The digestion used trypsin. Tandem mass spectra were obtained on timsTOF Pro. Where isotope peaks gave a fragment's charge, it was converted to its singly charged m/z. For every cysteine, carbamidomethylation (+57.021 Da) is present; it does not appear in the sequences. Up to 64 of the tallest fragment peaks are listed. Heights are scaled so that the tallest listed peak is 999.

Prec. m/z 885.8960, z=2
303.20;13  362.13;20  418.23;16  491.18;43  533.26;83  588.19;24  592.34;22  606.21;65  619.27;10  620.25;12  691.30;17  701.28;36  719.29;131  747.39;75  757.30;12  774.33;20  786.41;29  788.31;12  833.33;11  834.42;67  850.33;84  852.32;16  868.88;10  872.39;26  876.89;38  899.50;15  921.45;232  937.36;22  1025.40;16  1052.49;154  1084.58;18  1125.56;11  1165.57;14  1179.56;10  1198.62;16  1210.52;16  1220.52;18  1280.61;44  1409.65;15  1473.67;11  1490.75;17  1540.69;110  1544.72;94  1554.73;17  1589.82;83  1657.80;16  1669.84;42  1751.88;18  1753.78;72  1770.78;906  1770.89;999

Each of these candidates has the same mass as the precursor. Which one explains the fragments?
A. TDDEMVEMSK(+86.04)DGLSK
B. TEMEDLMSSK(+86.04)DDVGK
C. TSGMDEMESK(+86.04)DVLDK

Answer: B

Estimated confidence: strong
Annotated peaks: 303.20: y3 +VGK | 418.23: y4 +D | 533.26: y5 +D | 747.39: y6 +K(+86.04) | 834.42: y7 +S | 921.45: y8 +S | 1052.49: y9 +M | 1165.57: y10 +L | 1280.61: y11 +D | 1409.65: y12 +E | 1540.69: y13 +M | 362.13: b3 +TEM | 491.18: b4 +E | 606.21: b5 +D | 719.29: b6 +L | 850.33: b7 +M | 937.36: b8 +S | 588.19: b5-18 | 701.28: b6-18 | 1220.52: b10-18 | 691.30: a6 | 876.89: precursor-18^2 | 1770.78: precursor